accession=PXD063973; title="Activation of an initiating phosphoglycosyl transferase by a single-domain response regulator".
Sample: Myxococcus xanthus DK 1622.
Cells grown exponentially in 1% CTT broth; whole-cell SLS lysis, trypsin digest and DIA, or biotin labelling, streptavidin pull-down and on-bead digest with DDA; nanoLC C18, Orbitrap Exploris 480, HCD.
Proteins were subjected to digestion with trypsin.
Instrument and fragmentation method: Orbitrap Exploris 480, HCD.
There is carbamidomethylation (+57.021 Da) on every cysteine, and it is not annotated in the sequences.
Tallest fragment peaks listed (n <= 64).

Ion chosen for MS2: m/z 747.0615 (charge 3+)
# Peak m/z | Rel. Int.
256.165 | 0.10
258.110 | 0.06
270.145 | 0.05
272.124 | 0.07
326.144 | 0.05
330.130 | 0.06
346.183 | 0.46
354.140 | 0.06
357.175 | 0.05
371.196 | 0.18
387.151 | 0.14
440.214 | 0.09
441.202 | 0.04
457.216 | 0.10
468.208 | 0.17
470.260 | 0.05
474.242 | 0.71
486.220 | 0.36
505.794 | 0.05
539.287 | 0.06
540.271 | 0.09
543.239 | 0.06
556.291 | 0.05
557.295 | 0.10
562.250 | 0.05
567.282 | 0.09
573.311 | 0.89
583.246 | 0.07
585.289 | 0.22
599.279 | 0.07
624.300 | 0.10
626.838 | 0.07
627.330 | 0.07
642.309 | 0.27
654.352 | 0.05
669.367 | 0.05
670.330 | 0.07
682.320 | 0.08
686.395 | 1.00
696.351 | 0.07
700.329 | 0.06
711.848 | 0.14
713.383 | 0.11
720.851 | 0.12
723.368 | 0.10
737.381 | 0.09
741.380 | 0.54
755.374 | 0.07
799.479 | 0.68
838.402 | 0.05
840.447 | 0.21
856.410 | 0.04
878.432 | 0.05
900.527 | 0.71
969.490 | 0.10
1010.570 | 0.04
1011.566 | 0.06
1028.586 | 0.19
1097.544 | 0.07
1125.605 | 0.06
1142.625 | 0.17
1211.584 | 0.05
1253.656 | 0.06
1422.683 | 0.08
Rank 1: VGVDDVGVVEQNQTLLVQGNR
Confidence: very strong
Chemical formula: C94H159N29O34
Backbone bonds with an ion: 16 of 20
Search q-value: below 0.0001
Organism: Myxococcus xanthus
Ions assigned:
y3 +GNR: 346.183
y4 +Q: 474.242
y5 +V: 573.311
y6 +L: 686.395
y7 +L: 799.479
y8 +T: 900.527
y9 +Q: 1028.586
y10 +N: 1142.625
b3 +VGV: 256.165
b4 +D: 371.196
b5 +D: 486.220
b6 +V: 585.289
b7 +G: 642.309
b8 +V: 741.380
b9 +V: 840.447
b10 +E: 969.490
b11 +Q: 1097.544
b12 +N: 1211.584
y4-NH3: 457.216
y6-NH3: 669.367
y9-H2O: 1010.570
y9-NH3: 1011.566
y9-H2O²⁺: 505.794
y10-NH3: 1125.605
y11-NH3: 1253.656
y11-H2O²⁺: 626.838
y11-NH3²⁺: 627.330
b5-H2O: 468.208
b6-H2O: 567.282
b7-H2O: 624.300
b8-H2O: 723.368
b14-H2O: 1422.683
a6: 557.295
a8: 713.383
int(EQ): 258.110
int(GVD): 272.124
int(VDD): 330.130
int(VEQ): 357.175
int(GVDD): 387.151